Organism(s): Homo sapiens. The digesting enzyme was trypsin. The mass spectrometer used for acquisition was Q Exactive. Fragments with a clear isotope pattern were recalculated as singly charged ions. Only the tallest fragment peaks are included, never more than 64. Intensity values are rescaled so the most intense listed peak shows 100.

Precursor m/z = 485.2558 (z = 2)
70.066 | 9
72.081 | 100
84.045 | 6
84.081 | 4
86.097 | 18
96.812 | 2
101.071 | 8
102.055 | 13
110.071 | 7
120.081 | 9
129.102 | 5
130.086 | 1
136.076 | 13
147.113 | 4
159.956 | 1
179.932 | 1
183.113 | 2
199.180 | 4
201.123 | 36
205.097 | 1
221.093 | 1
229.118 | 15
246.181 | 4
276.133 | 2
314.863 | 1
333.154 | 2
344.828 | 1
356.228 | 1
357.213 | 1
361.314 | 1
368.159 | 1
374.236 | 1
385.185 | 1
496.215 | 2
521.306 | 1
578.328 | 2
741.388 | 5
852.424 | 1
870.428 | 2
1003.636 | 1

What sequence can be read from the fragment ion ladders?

The precursor at m/z 485.2558, charge 2+, has a neutral mass of 968.497 Da.

y series (read from the C-terminus; start 19.018, water plus a proton):
y1 147.113: +128.095 = K
y2 246.181: +99.068 = V
y3 374.236: +128.055 = Q
y4 521.306: +147.070 = F
y5 578.328: +57.022 = G
y6 741.388: +163.060 = Y
y7 870.428: +129.040 = E
MH+ exceeds the last y ion by 99.08, corresponding to V

Calculated mass 968.497 Da; matched peptide VEYGFQVK.

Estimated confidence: 99%
Labelled peaks: 72.081 = immonium V | 201.123 = a2 | 229.118 = b2 | 136.076 = immonium Y | 102.055 = immonium E | 120.081 = immonium F | 101.071 = immonium Q | 84.045 = immonium E-H2O | 741.388 = y6 | 129.102 = y1-H2O | 84.081 = immonium K-NH3 | 147.113 = y1 | 246.181 = y2 | 578.328 = y5 | 276.133 = FQ internal | 333.154 = GFQ internal | 870.428 = y7 | 496.215 = YGFQ internal | 374.236 = y3 | 205.097 = GF internal | 130.086 = y1-NH3 | 521.306 = y4 | 368.159 = YGF internal | 852.424 = y7-H2O | 356.228 = y3-H2O | 221.093 = YG internal | 357.213 = y3-NH3